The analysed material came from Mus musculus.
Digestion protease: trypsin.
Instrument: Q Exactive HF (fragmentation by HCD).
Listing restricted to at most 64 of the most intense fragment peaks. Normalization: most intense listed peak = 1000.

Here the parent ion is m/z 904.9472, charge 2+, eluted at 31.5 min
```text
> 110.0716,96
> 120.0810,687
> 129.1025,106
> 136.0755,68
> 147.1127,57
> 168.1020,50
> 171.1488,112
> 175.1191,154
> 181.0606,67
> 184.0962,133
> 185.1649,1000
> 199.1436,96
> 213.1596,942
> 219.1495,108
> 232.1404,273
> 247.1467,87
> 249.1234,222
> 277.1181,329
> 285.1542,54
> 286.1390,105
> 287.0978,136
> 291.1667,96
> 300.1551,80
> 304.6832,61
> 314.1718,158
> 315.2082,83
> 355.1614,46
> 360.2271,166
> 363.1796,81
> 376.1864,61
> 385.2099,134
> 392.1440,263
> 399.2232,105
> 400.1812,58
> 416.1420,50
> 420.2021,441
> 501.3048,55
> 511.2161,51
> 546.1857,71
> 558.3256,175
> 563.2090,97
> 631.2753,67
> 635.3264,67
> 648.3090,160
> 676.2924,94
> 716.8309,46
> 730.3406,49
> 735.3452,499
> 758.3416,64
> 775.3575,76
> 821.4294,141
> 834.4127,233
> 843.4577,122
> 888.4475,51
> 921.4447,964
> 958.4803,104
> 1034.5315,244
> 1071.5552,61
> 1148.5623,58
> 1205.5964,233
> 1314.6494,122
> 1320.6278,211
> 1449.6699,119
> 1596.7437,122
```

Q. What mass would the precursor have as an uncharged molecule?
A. Taking the proton mass 1.00728 off the m/z and then multiplying by 2 gives 1807.880 Da.

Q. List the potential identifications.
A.
  IVFEDGNISVSK(+100.02)GMGR (99%)

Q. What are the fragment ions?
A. 185.1649 [a2], 921.4447 [y8], 213.1596 [b2], 120.0810 [F immonium], 735.3452 [y6], 420.2021 [y4], 277.1181 [int(FE)], 232.1404 [y2], 392.1440 [int(FED)], 1034.5315 [y9], 1205.5964 [y11], 834.4127 [y7], 249.1234 [int(FE-CO)], 1320.6278 [y12], 360.2271 [b3], 648.3090 [y5], 175.1191 [y1], 287.0978 [int(DGN)], 1596.7437 [y14], 1449.6699 [y13], 286.1390 [int(K(+100.02)G)], 363.1796 [y3], 775.3575 [b7], 758.3416 [b7-NH3], 376.1864 [int(VFE)], 400.1812 [int(DGNI)], 1148.5623 [y10], 285.1542 [int(GNI)], 888.4475 [b8], 416.1420 [int(EDGN)], 716.8309 [y13-NH3++]

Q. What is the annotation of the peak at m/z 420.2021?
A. Peak at m/z 420.2021, assigned y4: the last 4 residues (GMGR), charge 1+.

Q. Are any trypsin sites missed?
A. None.

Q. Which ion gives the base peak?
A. The ion a2 accounts for m/z 185.1649: the first 2 residues (IV), charge 1+, minus CO.